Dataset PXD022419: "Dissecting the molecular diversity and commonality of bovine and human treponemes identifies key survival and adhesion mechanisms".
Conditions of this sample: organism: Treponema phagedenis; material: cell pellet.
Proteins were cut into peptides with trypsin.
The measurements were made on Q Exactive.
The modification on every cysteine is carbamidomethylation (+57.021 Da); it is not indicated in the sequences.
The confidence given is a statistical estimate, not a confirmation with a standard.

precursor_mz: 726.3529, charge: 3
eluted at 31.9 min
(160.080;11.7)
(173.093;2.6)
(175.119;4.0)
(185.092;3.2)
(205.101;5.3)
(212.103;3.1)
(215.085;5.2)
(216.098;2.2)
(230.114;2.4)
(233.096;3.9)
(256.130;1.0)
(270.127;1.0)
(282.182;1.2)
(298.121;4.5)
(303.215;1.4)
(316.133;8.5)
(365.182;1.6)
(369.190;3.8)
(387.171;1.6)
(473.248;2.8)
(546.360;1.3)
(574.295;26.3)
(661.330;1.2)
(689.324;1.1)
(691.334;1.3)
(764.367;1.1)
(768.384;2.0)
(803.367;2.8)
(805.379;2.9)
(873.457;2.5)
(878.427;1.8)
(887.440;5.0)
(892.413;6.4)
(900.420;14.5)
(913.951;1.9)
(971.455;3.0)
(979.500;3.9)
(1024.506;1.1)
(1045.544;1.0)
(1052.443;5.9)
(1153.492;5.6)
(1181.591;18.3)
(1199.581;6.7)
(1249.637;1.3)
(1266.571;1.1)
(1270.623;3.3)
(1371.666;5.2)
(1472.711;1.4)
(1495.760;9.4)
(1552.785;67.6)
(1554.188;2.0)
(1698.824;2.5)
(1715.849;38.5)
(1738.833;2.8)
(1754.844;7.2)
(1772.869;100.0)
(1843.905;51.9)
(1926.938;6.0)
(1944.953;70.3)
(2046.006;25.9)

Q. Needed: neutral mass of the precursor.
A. The expression (m/z − 1.00728) × 3 evaluates to 2176.037 Da.

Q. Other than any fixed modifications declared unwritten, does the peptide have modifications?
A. No.

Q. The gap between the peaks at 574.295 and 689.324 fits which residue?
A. Gap: 115.029 | Match: aspartate (D) | Residue mass: 115.027

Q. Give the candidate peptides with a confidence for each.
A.
  MTTAGYGGTRPIAPNDTSPNR, probability 99%

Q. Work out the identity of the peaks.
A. 173.093 internal TA, 175.119 y1, 185.092 internal SP, 205.101 a2, 212.103 internal PN, 215.085 b2-18, 216.098 internal GGT, 230.114 internal TAG, 233.096 b2, 282.182 internal PIA, 316.133 b3-18, 369.190 y3-17, 387.171 b4-18, 473.248 y4, 574.295 y5, 689.324 y6, 768.384 y15-17(2+), 803.367 y7, 878.427 y17-17(2+), 900.420 y8, 913.951 y18-17(2+), 971.455 y9, 1181.591 y11, 1495.760 y14, 1552.785 y15, 1698.824 y16-17, 1715.849 y16, 1754.844 y17-18, 1772.869 y17, 1843.905 y18, 1926.938 y19-18, 1944.953 y19, 2046.006 y20

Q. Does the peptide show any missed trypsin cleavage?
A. Missed sites: 0.

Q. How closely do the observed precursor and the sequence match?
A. Error +1.7 ppm vs. calculated m/z 726.3516.

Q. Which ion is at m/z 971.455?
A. m/z 971.455 is labelled y9, which refers to the last 9 residues (APNDTSPNR), charge 1+.

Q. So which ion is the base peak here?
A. The ion at m/z 1772.869 is y17, corresponding to the last 17 residues (GYGGTRPIAPNDTSPNR), charge 1+.